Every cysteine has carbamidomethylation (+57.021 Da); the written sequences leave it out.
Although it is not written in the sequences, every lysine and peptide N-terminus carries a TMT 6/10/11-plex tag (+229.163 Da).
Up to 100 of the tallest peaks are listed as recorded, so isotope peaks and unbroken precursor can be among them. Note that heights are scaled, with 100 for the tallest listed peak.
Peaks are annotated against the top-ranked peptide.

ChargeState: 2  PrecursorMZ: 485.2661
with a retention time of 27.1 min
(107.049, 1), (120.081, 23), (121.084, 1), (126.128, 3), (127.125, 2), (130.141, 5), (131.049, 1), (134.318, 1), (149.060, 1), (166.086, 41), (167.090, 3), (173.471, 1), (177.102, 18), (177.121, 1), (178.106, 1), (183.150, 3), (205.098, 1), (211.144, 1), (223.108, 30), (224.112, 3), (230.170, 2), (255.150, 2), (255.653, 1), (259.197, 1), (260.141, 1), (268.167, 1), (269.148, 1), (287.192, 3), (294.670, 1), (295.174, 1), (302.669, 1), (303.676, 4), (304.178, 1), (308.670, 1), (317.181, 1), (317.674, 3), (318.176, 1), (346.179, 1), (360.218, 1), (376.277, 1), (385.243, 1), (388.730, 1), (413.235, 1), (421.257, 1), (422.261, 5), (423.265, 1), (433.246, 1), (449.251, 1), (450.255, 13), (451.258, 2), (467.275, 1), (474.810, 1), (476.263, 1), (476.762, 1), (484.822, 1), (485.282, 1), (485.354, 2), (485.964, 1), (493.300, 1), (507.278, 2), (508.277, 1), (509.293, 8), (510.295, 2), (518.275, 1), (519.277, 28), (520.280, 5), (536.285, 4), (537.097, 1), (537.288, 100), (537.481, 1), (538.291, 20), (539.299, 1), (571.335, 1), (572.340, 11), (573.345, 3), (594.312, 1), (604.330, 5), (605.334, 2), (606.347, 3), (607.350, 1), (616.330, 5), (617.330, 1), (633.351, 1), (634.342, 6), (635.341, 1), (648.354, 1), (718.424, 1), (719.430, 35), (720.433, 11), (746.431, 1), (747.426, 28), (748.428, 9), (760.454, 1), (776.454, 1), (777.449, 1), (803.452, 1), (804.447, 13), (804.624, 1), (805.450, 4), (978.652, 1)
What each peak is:
120.081	immonium F
121.084	immonium F isotope
126.128	reporter
127.125	reporter
130.141	reporter
166.086	y1
167.090	y1 isotope
183.150	int PI-CO
205.098	y2-H2O
211.144	int PI
223.108	y2
224.112	y2 isotope
230.170	whole tag
259.197	a1
268.167	int PIG
287.192	b1
422.261	a2
423.265	a2 isotope
433.246	y4
450.255	b2
451.258	b2 isotope
476.263	precursor-H2O(2+)
476.762	precursor-H2O(2+) isotope
509.293	a3
510.295	a3 isotope
519.277	b3-H2O
520.280	b3-H2O isotope
537.288	b3
538.291	b3 isotope
539.299	b3 2nd isotope
606.347	a4
607.350	a4 isotope
616.330	b4-H2O
617.330	b4-H2O isotope
634.342	b4
635.341	b4 isotope
719.430	a5
720.433	a5 isotope
747.426	b5
748.428	b5 isotope
776.454	a6
804.447	b6
805.450	b6 isotope
Sequence: GYSPIGF, 99%
Modified residues: only the fixed ones | Calculated monoisotopic mass: 968.5170 Da | Mass error: +0.6 ppm | Explained intensity: 84% | Bond coverage: 6 of 6 | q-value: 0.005 | Residues whose order the peaks leave open: none

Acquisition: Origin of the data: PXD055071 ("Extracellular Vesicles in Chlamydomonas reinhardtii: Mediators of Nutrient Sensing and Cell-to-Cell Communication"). In terms of species, the sample is from Chlamydomonas reinhardtii. The sample: material: extracellular vesicles from culture medium. Proteolysis: trypsin. How were the spectra acquired? On Orbitrap Fusion, using HCD.